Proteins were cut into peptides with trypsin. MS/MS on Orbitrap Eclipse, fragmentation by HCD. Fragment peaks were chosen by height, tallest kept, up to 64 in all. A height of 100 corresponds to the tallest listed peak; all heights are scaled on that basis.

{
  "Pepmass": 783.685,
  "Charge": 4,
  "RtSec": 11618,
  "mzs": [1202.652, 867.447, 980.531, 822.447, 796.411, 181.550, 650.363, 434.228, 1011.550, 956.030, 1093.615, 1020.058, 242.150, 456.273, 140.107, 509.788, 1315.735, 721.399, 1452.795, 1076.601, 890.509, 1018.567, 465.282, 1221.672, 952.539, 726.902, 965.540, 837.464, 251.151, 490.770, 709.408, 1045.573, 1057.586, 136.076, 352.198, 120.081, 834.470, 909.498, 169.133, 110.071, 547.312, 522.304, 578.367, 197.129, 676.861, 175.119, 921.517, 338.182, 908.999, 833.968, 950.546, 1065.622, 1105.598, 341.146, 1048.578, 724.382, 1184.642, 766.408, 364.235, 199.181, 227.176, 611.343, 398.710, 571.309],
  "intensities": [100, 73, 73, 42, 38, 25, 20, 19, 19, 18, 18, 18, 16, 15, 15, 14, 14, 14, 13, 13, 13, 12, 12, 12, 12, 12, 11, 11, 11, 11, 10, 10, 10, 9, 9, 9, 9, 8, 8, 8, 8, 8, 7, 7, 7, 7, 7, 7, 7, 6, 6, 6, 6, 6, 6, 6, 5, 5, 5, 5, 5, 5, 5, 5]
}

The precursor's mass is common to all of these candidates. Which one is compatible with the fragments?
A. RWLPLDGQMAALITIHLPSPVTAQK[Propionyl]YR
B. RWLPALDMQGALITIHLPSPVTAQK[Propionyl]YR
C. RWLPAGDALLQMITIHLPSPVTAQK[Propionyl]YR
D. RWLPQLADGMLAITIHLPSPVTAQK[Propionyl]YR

Candidate C. Per candidate, the matched b and y ions number 21 for A, 21 for B, 34 for C and 24 for D.

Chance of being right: 90%
Annotated peaks: 175.12 y_1, 338.18 y_2, 522.30 y_3, 650.36 y_4, 721.40 y_5, 822.45 y_6, 921.52 y_7, 1018.57 y_8, 509.79 y_8(2+), 1105.60 y_9, 1202.65 y_10, 1315.74 y_11, 1452.80 y_12, 726.90 y_12(2+), 833.97 y_14(2+), 890.51 y_15(2+), 956.03 y_16(2+), 1020.06 y_17(2+), 1076.60 y_18(2+), 456.27 b_3, 796.41 b_7, 398.71 b_7(2+), 867.45 b_8, 434.23 b_8(2+), 980.53 b_9, 490.77 b_9(2+), 1093.62 b_10, 547.31 b_10(2+), 1221.67 b_11, 611.34 b_11(2+), 676.86 b_12(2+), 909.00 b_16(2+), 965.54 b_17(2+), 1057.59 b_19(2+), 1184.64 y_10-H2O, 1011.55 y_17-NH3(2+), 1048.58 b_19-H2O(2+), 952.54 a_9, 1065.62 a_10, 169.13 internal PV-CO, 197.13 internal PV, 199.18 internal LL-CO, 227.18 internal LL, 242.15 internal LQ, 251.15 internal IH, 341.15 internal PAGD, 352.20 internal TIH, 364.24 internal IHL, 465.28 internal ITIH, 110.07 H immonium, 136.08 Y immonium, 834.47 y_14(2+) iso1, 909.50 b_16(2+) iso1